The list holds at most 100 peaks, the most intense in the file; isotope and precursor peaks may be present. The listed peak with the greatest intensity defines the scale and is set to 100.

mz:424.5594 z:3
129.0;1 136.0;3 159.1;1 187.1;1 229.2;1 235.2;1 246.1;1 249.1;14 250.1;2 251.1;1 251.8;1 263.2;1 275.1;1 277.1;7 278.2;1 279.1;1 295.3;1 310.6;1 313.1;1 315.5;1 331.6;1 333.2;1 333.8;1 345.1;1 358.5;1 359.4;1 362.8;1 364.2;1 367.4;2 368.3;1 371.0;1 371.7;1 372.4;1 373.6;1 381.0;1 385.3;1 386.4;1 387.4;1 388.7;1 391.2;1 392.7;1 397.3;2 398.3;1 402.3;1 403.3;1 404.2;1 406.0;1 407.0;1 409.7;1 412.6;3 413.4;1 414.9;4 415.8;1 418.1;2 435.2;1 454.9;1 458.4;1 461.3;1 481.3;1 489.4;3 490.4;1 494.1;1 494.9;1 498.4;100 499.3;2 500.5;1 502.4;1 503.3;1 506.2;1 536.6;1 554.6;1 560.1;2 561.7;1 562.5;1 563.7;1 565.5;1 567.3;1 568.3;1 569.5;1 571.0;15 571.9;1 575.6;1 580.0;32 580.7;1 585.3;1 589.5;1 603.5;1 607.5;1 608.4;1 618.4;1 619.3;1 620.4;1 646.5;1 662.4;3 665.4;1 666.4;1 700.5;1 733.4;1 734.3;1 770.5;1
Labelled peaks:
mz,ion
498.4,y8++
580.0,y9++
277.1,b2
489.4,y8-H2O++
571.0,y9-H2O++
249.1,a2
136.0,immonium Y
Peptide: LYSDKYVQQK, confident
Chemical formula: C58H90N14O18 | Calculated monoisotopic mass: 1270.6558 Da | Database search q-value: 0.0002 | Precursor neutral mass: 1270.656 Da

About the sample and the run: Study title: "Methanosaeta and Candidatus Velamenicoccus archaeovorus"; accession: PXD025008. Sample conditions: run type: fraction series; organism: Methanosaeta and Candidatus Velamenicoccus archaeovorus (enrichment culture); material: cells; medium: methanogenic medium with limonene as carbon source; extract: 10 000 S pellet (10kS cells); fraction: gel slice 02. The protease here was trypsin. Acquired on LTQ Orbitrap Velos with CID. Low-resolution MS/MS; allow 0.5 m/z on fragment masses.